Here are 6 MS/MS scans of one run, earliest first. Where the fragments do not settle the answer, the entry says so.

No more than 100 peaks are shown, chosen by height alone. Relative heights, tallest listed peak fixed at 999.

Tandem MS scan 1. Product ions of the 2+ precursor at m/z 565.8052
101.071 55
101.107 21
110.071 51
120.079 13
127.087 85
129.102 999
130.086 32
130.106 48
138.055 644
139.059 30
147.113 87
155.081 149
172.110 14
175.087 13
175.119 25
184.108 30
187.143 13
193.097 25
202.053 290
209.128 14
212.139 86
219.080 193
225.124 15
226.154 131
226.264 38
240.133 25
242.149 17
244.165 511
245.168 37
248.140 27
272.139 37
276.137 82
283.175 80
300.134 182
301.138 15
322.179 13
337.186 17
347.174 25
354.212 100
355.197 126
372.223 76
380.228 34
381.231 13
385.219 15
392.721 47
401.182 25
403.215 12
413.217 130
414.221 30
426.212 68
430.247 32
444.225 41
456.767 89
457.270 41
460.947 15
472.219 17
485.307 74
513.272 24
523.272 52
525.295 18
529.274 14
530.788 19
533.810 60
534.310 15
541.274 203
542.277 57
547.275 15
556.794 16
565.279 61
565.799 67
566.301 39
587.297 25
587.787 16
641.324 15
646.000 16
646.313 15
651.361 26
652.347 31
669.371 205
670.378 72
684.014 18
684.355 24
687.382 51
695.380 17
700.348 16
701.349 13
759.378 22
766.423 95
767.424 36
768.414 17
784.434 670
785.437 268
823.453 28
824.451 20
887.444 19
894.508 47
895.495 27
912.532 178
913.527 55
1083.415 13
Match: AM[+15.9949]KPW[+15.9949]IQPK
Probability: 0.90
Other possibilities: none found
Protein match: Alpha-S2-casein (CSN1S2, P02663); Order taken from the database: A1-M2
Ions assigned:
m/z 129.102: y1-H2O+
m/z 784.434: y6+
m/z 244.165: y2+
m/z 785.437: y6+ iso1
m/z 541.274: PW[+15.9949]IQ internal
m/z 219.080: b2+
m/z 912.532: y7+
m/z 155.081: b2-CH4SO+
m/z 226.154: y2-H2O+
m/z 413.217: PW[+15.9949]I internal
m/z 355.197: y3-NH3+
m/z 354.212: y3-H2O+
m/z 456.767: y7++
m/z 147.113: y1+
m/z 283.175: b3-CH4SO+
m/z 372.223: y3+
m/z 485.307: y4+
m/z 426.212: b4-H2O+
m/z 542.277: PW[+15.9949]IQ internal iso1
m/z 101.071: Q immonium
m/z 687.382: y5+
m/z 130.106: y1-H2O+ iso1
m/z 392.721: y6++
m/z 444.225: b4+
m/z 457.270: y7++ iso1
m/z 245.168: y2+ iso1
m/z 380.228: b4-CH4SO+
m/z 130.086: y1-NH3+
m/z 414.221: PW[+15.9949]I internal iso1
m/z 895.495: y7-NH3+
m/z 347.174: b3+
m/z 759.378: b6+
m/z 101.107: K immonium
m/z 887.444: b7+
m/z 556.794: p-H2O++
m/z 381.231: b4-CH4SO+ iso1

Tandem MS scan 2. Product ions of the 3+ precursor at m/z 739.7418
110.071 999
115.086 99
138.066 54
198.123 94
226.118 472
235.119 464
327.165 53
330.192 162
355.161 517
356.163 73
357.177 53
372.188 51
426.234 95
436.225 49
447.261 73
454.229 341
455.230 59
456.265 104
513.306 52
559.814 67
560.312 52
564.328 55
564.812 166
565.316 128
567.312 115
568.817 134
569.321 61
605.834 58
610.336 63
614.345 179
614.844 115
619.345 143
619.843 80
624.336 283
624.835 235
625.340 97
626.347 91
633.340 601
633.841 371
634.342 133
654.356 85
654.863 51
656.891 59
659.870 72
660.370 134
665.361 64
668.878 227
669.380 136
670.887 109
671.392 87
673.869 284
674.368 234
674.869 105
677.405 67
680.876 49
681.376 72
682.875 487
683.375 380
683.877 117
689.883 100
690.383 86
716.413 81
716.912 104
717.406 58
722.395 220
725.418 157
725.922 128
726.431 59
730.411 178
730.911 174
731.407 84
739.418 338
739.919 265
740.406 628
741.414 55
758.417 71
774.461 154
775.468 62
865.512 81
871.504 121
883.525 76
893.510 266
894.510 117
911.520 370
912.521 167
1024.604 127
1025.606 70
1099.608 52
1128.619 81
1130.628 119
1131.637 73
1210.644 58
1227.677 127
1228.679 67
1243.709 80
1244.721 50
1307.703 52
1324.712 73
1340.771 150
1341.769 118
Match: unidentified

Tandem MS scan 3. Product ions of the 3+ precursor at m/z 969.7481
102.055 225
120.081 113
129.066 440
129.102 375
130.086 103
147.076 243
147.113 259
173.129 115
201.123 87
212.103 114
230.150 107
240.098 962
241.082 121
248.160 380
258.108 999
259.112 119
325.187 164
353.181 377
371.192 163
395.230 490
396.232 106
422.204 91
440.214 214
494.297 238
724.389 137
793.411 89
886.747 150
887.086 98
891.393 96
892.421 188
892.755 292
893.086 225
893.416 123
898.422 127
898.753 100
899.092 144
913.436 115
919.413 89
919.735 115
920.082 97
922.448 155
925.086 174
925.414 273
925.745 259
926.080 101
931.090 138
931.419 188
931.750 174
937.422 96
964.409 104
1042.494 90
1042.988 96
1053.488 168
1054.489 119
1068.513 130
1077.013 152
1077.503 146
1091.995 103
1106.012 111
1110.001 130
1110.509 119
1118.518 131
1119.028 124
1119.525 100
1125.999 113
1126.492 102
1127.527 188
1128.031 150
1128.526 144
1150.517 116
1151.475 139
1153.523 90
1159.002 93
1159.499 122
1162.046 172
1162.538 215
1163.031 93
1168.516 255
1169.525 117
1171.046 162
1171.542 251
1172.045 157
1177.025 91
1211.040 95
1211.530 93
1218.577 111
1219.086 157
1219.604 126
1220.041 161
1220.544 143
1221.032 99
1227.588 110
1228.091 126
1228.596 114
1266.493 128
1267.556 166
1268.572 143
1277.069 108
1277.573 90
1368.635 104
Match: EQLSTS[+79.9663]EENSKKTVDMES[+79.9663]TEVFTK
Probability: 0.90
Other possibilities: none found
Protein match: Alpha-S2-casein (CSN1S2, P02663); Order taken from the database: E1-Q2, S4-V14, M16-E17, T19-E20
Ions assigned:
m/z 258.108: b2+
m/z 240.098: b2-H2O+
m/z 395.230: y3+
m/z 248.160: y2+
m/z 353.181: b3-H2O+
m/z 129.102: y1-H2O+
m/z 147.113: y1+
m/z 1168.516: y10-H3PO4+
m/z 494.297: y4+
m/z 102.055: a1+
m/z 440.214: b4-H2O+
m/z 1053.488: y9-H3PO4+
m/z 371.192: b3+
m/z 1220.041: y21-H3PO4++
m/z 922.448: y8-H3PO4+
m/z 1220.544: y21-H3PO4++ iso1
m/z 1151.475: y9+
m/z 724.389: y6+
m/z 1266.493: y10+
m/z 241.082: b2-NH3+
m/z 259.112: b2+ iso1
m/z 1054.489: y9-H3PO4+ iso1
m/z 1169.525: y10-H3PO4+ iso1
m/z 173.129: LS-CO internal
m/z 120.081: F immonium
m/z 1125.999: y19-H3PO4++
m/z 230.150: y2-H2O+
m/z 396.232: y3+ iso1
m/z 1368.635: y12-H3PO4+
m/z 130.086: y1-NH3+
m/z 1126.492: y19-H3PO4++ iso1
m/z 891.393: y7+
m/z 1042.988: y18-H3PO4++ iso1
m/z 1042.494: y18-H3PO4++
m/z 793.411: y7-H3PO4+
m/z 201.123: LS internal

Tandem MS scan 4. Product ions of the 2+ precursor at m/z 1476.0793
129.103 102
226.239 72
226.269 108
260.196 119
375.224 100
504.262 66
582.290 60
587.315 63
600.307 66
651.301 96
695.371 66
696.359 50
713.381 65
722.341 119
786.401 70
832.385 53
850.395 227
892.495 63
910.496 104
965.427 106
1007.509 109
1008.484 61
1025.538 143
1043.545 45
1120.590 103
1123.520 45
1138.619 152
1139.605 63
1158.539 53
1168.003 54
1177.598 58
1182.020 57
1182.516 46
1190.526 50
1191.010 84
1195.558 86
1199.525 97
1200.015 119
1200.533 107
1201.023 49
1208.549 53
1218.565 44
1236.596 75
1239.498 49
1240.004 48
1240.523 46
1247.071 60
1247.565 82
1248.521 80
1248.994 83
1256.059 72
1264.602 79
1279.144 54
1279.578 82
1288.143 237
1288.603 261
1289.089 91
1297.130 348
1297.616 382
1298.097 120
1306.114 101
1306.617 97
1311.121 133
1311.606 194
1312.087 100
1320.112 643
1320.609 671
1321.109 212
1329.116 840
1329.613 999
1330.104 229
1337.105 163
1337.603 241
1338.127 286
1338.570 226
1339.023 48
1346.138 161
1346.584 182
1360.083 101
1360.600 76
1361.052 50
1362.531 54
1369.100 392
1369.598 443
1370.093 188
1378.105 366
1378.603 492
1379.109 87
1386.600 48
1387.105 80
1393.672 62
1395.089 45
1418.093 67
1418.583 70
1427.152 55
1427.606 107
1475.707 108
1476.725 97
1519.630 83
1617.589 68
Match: EKVNELS[+79.9663]KDIGS[+79.9663]ES[+79.9663]TEDQAM[+15.9949]EDIK
Probability: 0.55
Other possibilities: EKVNELS[+79.9663]KDIGS[+79.9663]EST[+79.9663]EDQAM[+15.9949]EDIK (0.25); EKVNELS[+79.9663]KDIGSES[+79.9663]T[+79.9663]EDQAM[+15.9949]EDIK (0.05)
Protein match: Alpha-S1-casein (CSN1S1, P02662)
Ions assigned under the best match:
m/z 850.395: y7+
m/z 1138.619: b10-H3PO4+
m/z 1025.538: b9-H3PO4+
m/z 722.341: y6+
m/z 260.196: y2+
m/z 965.427: y8+
m/z 910.496: b8-H3PO4+
m/z 129.103: y1-H2O+
m/z 375.224: y3+
m/z 651.301: y5+
m/z 1248.994: y21-H3PO4++
m/z 1236.596: b10+
m/z 786.401: y7-CH4SO+
m/z 1617.589: y14-H3PO4+
m/z 504.262: y4+
m/z 695.371: b6-H2O+
m/z 600.307: b5+
m/z 713.381: b6+
m/z 1008.484: b8+
m/z 582.290: b5-H2O+
m/z 1362.531: y11+
m/z 832.385: y7-H2O+
m/z 696.359: b6-NH3+
m/z 1339.023: y22-NH3++
m/z 1123.520: b9+
m/z 1218.565: b10-H2O+

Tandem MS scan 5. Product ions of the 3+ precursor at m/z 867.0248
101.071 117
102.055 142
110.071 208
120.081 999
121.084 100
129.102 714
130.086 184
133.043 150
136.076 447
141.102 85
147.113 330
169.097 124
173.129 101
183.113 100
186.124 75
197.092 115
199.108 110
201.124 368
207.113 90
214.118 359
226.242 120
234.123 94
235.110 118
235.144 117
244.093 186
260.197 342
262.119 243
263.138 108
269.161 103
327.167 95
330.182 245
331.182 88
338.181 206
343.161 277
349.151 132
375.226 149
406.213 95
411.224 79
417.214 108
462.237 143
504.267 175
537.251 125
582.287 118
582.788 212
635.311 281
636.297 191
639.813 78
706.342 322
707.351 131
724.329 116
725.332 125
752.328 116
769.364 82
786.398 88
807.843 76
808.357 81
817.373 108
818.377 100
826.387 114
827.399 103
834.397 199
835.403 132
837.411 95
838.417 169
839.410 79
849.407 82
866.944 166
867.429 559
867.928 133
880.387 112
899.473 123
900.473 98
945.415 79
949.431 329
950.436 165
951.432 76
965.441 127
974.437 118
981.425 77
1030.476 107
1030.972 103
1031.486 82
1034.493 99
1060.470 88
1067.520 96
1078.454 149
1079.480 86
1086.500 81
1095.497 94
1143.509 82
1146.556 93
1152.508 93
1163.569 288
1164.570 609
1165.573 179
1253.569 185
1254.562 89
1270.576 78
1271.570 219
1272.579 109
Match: VNELSKDIGS[+79.9663]ES[+79.9663]TEDQAMEDIK via the M+1 peak
Probability: 0.70
Other possibilities: VNELSKDIGS[+79.9663]EST[+79.9663]EDQAMEDIK via the M+1 peak (0.15); VNELSKDIGSES[+79.9663]T[+79.9663]EDQAMEDIK via the M+1 peak (0.10)
Protein match: Alpha-S1-casein (CSN1S1, P02662)
Ions assigned under the best match:
m/z 129.102: y1-H2O+
m/z 214.118: b2+
m/z 260.197: y2+
m/z 147.113: y1+
m/z 949.431: y8+
m/z 706.342: y6+
m/z 635.311: y5+
m/z 343.161: b3+
m/z 834.397: y7+
m/z 130.086: y1-NH3+
m/z 504.267: y4+
m/z 950.436: y8+ iso1
m/z 375.226: y3+
m/z 102.055: E immonium
m/z 835.403: y7+ iso1
m/z 707.351: y6+ iso1
m/z 899.473: b8+
m/z 101.071: Q immonium
m/z 197.092: b2-NH3+
m/z 817.373: y7-NH3+
m/z 818.377: y7-NH3+ iso1
m/z 900.473: b8+ iso1
m/z 1060.470: y9-H2O+
m/z 786.398: b7+
m/z 1079.480: y19-H3PO4++
m/z 769.364: b7-NH3+
m/z 951.432: y8+ iso2
m/z 186.124: a2+

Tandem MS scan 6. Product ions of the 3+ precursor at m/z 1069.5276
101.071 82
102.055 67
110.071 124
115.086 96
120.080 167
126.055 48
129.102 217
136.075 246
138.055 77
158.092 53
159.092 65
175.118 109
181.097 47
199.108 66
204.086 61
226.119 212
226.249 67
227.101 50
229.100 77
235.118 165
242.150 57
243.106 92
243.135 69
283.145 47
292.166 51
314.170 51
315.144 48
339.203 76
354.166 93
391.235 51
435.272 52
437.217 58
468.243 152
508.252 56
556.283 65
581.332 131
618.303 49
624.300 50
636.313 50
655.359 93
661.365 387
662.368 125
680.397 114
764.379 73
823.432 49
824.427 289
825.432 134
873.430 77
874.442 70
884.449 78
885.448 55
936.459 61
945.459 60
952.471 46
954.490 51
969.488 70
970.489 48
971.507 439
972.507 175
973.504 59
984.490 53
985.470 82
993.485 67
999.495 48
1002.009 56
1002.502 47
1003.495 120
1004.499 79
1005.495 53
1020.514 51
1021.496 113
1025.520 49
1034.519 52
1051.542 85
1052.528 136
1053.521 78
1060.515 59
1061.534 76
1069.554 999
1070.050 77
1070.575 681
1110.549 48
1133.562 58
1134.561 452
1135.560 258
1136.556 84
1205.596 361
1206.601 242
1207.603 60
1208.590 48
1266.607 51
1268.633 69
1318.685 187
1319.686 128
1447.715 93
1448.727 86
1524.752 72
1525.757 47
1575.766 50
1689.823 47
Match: EGIHAQQKEPM[+15.9949]IGVN[-17.0265]QELAYFYPELFR
Probability: 0.35
Other possibilities: EGIHAQQKEP[+15.9949]MIGVN[-17.0265]QELAYFYPELFR (0.15)
Ions assigned under the best match:
m/z 1134.561: y8+
m/z 971.507: y7+
m/z 661.365: y5+
m/z 1205.596: y9+
m/z 824.427: y6+
m/z 1135.560: y8+ iso1
m/z 136.075: Y immonium
m/z 1206.601: y9+ iso1
m/z 1318.685: y10+
m/z 972.507: y7+ iso1
m/z 120.080: F immonium
m/z 825.432: y6+ iso1
m/z 1319.686: y10+ iso1
m/z 662.368: y5+ iso1
m/z 110.071: H immonium
m/z 1003.495: b9-H2O+
m/z 1021.496: b9+
m/z 175.118: y1+
m/z 1447.715: y11+
m/z 1448.727: y11+ iso1
m/z 1136.556: y8+ iso2
m/z 101.071: Q immonium
m/z 1004.499: b9-H2O+ iso1
m/z 764.379: b7+
m/z 243.135: EL internal
m/z 102.055: a1+
m/z 199.108: EP-CO internal
m/z 1207.603: y9+ iso2
m/z 973.504: y7+ iso2
m/z 437.217: b4+
m/z 508.252: b5+
m/z 158.092: y1-NH3+
m/z 1005.495: b9-H2O+ iso2
m/z 435.272: y3+
m/z 314.170: ELA internal
m/z 954.490: y7-NH3+
m/z 227.101: EP internal
m/z 1575.766: y12+
m/z 636.313: b6+
m/z 624.300: b11-H2O++
m/z 618.303: b6-H2O+

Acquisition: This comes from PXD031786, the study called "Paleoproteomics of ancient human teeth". Biological source: Homo sapiens. Experimental condition: material: ancient tooth. The protease used was trypsin. Spectra from Orbitrap Exploris 480.